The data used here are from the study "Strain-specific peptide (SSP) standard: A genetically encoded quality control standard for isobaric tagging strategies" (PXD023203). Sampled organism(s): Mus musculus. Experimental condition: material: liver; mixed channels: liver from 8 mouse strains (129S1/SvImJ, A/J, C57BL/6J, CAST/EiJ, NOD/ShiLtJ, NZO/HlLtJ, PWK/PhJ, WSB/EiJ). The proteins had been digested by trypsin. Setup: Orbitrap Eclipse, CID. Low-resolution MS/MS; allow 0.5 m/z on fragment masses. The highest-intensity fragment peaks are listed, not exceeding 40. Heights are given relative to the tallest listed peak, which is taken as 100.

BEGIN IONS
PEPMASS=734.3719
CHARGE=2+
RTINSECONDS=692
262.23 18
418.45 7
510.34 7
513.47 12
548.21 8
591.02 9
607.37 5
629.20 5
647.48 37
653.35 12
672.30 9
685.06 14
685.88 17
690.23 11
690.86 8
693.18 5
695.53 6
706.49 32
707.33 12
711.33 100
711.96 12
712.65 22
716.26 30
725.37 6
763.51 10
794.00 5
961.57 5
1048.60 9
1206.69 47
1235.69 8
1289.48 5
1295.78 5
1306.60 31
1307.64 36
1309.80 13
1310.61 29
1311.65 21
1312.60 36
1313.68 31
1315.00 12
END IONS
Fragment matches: y2 (262.23) | y12 (1048.60) | b5 (706.49) | b6 (763.51) | b11 (1206.69) | precursor-H2O++ (725.37) | b5 isotope (707.33)
Assignment: [TMTpro]-S[Formyl]GATGGLSGGESR [0.40]; else another sequence or form [0.60]